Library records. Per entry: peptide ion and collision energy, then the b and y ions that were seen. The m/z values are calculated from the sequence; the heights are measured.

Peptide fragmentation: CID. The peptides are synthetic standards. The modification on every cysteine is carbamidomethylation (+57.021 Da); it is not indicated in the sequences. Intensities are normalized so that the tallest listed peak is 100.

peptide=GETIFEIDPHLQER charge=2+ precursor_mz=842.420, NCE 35
288.119, 2.0% "b(3)"; 304.162, 1.0% "y(2)"; 401.203, 2.0% "b(4)"; 432.220, 5.0% "y(3)"; 545.304, 5.0% "y(4)"; 548.271, 2.0% "b(5)"; 568.788, 1.0% "y(9)++"; 642.323, 12.0% "y(10)++";
677.314, 6.0% "b(6)"; 682.363, 3.0% "y(5)"; 698.865, 5.0% "y(11)++"; 749.388, 7.0% "y(12)++"; 755.365, 1.0% "b(13)++"; 779.416, 100.0% "y(6)"; 790.398, 10.0% "b(7)"; 813.910, 1.0% "y(13)++";
894.443, 35.0% "y(7)"; 905.425, 15.0% "b(8)"; 1007.527, 22.0% "y(8)"; 1136.569, 18.0% "y(9)"; 1139.537, 4.0% "b(10)"; 1252.621, 7.0% "b(11)"; 1283.638, 18.0% "y(10)"; 1380.679, 3.0% "b(12)";
1509.722, 3.0% "b(13)"

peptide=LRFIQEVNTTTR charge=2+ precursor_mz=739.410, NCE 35
270.192, 16.7% "b(2)"; 276.167, 4.2% "y(2)"; 377.214, 6.2% "y(3)"; 417.261, 8.3% "b(3)"; 443.761, 6.2% "b(7)++"; 474.741, 2.1% "y(8)++"; 478.262, 14.6% "y(4)"; 500.782, 6.2% "b(8)++";
530.345, 14.6% "b(4)"; 531.283, 6.2% "y(9)++"; 551.306, 4.2% "b(9)++"; 592.305, 31.2% "y(5)"; 601.830, 4.2% "b(10)++"; 604.817, 4.2% "y(10)++"; 652.354, 4.2% "b(11)++"; 658.404, 22.9% "b(5)";
682.868, 16.7% "y(11)++"; 691.373, 100.0% "y(6)"; 787.446, 64.6% "b(6)"; 820.416, 43.8% "y(7)"; 886.515, 33.3% "b(7)"; 948.474, 64.6% "y(8)"; 1000.557, 25.0% "b(8)"; 1061.559, 31.2% "y(9)";
1101.605, 16.7% "b(9)"; 1202.653, 10.4% "b(10)"; 1208.627, 64.6% "y(10)"; 1303.700, 18.8% "b(11)"

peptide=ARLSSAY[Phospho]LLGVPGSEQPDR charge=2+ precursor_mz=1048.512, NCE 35
341.230, 2.0% "b(3)"; 387.199, 5.0% "y(3)"; 428.262, 1.0% "b(4)"; 515.294, 5.0% "b(5)"; 586.331, 2.0% "b(6)"; 644.300, 2.0% "y(5)"; 731.332, 2.0% "y(6)"; 788.353, 3.0% "y(7)";
829.360, 3.0% "b(7)"; 855.417, 1.0% "b(16)++"; 878.401, 5.0% "y(16)++"; 885.406, 100.0% "y(8)"; 903.943, 2.0% "b(17)++"; 934.943, 3.0% "y(17)++"; 942.444, 8.0% "b(8)"; 961.456, 2.0% "b(18)++";
984.474, 17.0% "y(9)"; 1012.994, 6.0% "y(18)++"; 1041.496, 10.0% "y(10)"; 1055.529, 5.0% "b(9)"; 1112.550, 8.0% "b(10)"; 1154.580, 7.0% "y(11)"; 1211.618, 91.0% "b(11)"; 1267.664, 3.0% "y(12)";
1365.693, 2.0% "b(13)"; 1510.694, 2.0% "y(13)"; 1581.731, 7.0% "y(14)"; 1668.763, 3.0% "y(15)"; 1709.826, 6.0% "b(16)"; 1755.795, 3.0% "y(16)"; 1868.879, 3.0% "y(17)"; 1921.906, 9.0% "b(18)"

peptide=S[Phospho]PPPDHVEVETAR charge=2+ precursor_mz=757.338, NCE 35
347.204, 1.0% "y(3)"; 476.246, 2.0% "y(4)"; 575.315, 1.0% "y(5)"; 576.786, 2.0% "y(10)++"; 625.312, 25.0% "y(11)++"; 673.839, 100.0% "y(12)++"; 704.357, 2.0% "y(6)"; 940.485, 3.0% "y(8)";
1152.564, 5.0% "y(10)"

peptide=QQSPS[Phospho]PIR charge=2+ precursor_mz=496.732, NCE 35
175.119, 29.0% "y(1)"; 257.124, 12.0% "b(2)"; 276.631, 2.0% "y(4)++"; 288.203, 7.0% "y(2)"; 325.157, 2.0% "y(5)++"; 344.156, 2.0% "b(3)"; 368.673, 5.0% "y(6)++"; 385.256, 100.0% "y(3)";
432.702, 8.0% "y(7)++"; 441.209, 8.0% "b(4)"; 552.254, 2.0% "y(4)"; 608.208, 3.0% "b(5)"; 649.307, 7.0% "y(5)"; 705.260, 3.0% "b(6)"; 736.339, 25.0% "y(6)"; 818.344, 8.0% "b(7)";
864.398, 3.0% "y(7)"